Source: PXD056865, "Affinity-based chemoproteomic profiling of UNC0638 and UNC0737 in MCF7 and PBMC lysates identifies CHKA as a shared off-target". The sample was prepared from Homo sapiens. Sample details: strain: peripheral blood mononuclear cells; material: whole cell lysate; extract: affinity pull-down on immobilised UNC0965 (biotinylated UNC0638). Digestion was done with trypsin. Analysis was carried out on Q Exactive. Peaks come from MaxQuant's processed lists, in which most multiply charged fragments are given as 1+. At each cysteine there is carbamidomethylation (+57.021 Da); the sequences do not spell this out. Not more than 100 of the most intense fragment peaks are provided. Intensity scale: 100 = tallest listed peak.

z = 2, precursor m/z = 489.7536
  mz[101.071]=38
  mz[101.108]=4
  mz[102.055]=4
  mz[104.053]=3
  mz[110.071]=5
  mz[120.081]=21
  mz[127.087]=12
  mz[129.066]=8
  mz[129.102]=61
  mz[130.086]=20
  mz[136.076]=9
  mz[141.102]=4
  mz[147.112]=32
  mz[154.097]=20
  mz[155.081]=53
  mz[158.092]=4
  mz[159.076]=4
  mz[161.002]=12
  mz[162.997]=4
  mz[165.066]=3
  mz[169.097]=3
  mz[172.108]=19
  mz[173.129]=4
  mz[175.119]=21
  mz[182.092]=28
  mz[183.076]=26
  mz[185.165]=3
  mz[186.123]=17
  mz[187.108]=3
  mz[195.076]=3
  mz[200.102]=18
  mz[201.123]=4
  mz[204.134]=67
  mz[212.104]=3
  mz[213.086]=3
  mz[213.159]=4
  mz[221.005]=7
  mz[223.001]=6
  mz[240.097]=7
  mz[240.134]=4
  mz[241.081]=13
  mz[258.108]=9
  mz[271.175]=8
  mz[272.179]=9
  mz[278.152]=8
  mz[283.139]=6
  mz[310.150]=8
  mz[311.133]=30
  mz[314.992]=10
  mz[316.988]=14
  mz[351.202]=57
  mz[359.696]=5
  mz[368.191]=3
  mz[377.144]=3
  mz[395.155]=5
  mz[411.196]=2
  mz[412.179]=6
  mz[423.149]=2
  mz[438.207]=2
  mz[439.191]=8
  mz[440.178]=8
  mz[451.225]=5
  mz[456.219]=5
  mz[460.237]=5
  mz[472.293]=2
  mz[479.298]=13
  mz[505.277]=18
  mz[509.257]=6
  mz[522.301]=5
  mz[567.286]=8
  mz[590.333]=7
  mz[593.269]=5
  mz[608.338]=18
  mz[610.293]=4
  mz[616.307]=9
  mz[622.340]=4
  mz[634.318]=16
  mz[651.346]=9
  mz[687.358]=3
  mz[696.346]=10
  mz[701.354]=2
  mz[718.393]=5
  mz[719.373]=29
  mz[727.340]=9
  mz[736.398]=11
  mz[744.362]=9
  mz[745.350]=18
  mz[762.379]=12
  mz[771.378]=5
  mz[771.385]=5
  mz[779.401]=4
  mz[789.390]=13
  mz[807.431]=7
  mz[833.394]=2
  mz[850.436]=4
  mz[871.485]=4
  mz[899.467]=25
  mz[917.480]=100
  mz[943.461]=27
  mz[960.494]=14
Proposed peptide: QAQEK[+43.0058]FGK 90%
Mods: carbamylation on K5
Theoretical neutral mass: 977.4930 Da
Protein: Lactotransferrin (LTF, P02788)
Protein positions: 292-299
Precursor neutral mass: 977.493 Da
Residues the ladder does not order: none
What each peak is:
- 101.071: a1
- 101.108: K immonium
- 102.055: E immonium
- 120.081: F immonium
- 129.102: y1-H2O
- 130.086: y1-NH3
- 147.112: y1
- 172.108: a2
- 182.092: b2-H2O
- 183.076: b2-NH3
- 186.123: y2-H2O
- 187.108: y2-NH3
- 200.102: b2
- 204.134: y2
- 310.150: b3-H2O
- 311.133: b3-NH3
- 351.202: y3
- 439.191: b4-H2O
- 440.178: b4-NH3
- 505.277: y4-NH3
- 522.301: y4
- 610.293: b5-H2O
- 634.318: y5-NH3
- 651.346: y5
- 762.379: y6-NH3
- 779.401: y6
- 850.436: y7